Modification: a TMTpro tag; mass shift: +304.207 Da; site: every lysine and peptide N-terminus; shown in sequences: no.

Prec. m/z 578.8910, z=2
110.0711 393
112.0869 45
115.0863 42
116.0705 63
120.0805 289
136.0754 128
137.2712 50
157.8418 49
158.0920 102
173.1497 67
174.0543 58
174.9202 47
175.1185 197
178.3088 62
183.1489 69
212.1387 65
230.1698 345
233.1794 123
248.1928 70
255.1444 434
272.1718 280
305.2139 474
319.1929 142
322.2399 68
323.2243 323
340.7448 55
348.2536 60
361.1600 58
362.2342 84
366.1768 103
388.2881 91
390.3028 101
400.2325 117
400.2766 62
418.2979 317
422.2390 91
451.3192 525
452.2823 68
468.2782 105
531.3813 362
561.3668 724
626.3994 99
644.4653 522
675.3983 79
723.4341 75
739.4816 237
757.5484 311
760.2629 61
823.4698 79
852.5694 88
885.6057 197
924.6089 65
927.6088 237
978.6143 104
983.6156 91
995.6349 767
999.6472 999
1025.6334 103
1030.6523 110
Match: ILLLQPR
Estimated confidence: fairly confident, 95%
PTMs: only the fixed ones
Share of listed intensity explained: 35%
Backbone bonds with an ion: 6 of 6
Observed mass: 1155.767 Da
Stretches of unproven order: none
Fragment ions: [(644.4653, "b(3)"), (305.2139, "tag ion"), (255.1444, "y(2)-NH3"), (531.3813, "b(2)"), (418.2979, "b(1)"), (757.5484, "b(4)"), (272.1718, "y(2)"), (739.4816, "y(6)"), (885.6057, "b(5)"), (175.1185, "y(1)"), (400.2325, "y(3)"), (158.0920, "y(1)-NH3"), (390.3028, "a(1)"), (626.3994, "y(5)"), (452.2823, "LLQP internal"), (112.0869, "immonium R-NH3")]

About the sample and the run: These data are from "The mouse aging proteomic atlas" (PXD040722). Sample source (organism): Mus musculus. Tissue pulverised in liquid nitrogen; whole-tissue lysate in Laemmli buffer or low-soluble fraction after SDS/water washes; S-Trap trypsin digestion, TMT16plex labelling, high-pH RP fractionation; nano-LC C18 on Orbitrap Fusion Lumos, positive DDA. Experimental condition: strain: C57BL/6J; genotype: wild type; mixed in run: ages 6, 15, 24 and 30 months. The proteins underwent trypsin digestion. Recorded on Orbitrap Fusion Lumos.